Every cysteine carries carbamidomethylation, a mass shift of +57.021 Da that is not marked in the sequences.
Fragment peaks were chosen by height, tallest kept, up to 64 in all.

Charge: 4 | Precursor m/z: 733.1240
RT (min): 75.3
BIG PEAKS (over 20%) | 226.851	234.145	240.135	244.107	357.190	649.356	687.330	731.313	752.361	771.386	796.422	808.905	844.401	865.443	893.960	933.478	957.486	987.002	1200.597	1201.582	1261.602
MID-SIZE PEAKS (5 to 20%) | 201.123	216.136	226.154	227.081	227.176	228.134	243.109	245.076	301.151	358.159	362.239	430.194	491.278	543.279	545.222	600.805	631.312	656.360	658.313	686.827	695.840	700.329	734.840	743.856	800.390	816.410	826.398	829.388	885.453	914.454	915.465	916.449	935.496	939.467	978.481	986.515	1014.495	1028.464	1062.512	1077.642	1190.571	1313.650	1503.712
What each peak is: 216.136 y2-H2O+, 227.176 internal LI, 228.134 internal LN, 234.145 y2+, 243.109 internal NQ, 244.107 internal WG, 245.076 internal ED, 301.151 internal DGK, 357.190 internal IWG, 358.159 internal EDL, 362.239 y3+, 430.194 internal DGKE, 491.278 y4+, 600.805 b11++, 631.312 y11++, 649.356 y6+, 686.827 y12-NH3++, 731.313 b7+, 743.856 y13-NH3++, 752.361 y13++, 796.422 y7+, 800.390 y14-NH3++, 808.905 y14++, 816.410 a8+, 826.398 b8-H2O+, 844.401 b8+, 865.443 y15++, 885.453 y16-NH3++, 893.960 y16++, 915.465 y8-H2O+, 916.449 y8-NH3+, 933.478 y8+, 939.467 b9-H2O+, 957.486 b9+, 978.481 y17-NH3++, 987.002 y17++, 1062.512 y9+, 1190.571 y10+, 1200.597 b11+, 1261.602 y11+, 1313.650 b12+, 1503.712 y13+
Matches:
1) SVDGKEDLIWGLLNQAQEHFGTEKSK, very high
Modified residues: none | Chemical formula: C129H201N35O43 | Calculated monoisotopic mass: 2928.4618 Da | Error: +1.8 ppm | Cleavages seen: 16 of 25 | Order not shown by the fragments: S1-D7, N14-Q15, G21-T22, S25-K26

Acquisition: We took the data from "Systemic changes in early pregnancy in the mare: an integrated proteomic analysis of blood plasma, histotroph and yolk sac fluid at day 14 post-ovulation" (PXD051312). The analysed material came from Equus caballus. Plasma lysed in Na2CO3 with inhibitors, sonicated, urea/thiourea denatured, reduced (DTT), alkylated (iodoacetamide), Lys-C/trypsin digested, lipids precipitated with formic acid, desalted; processed in batches of 12; LC-MS/MS on Orbitrap (Exactive Plus / Exploris 480). Sample conditions: health: non-pregnant; time: day 14 post-ovulation. The digesting enzyme was trypsin. The method of fragmentation was HCD.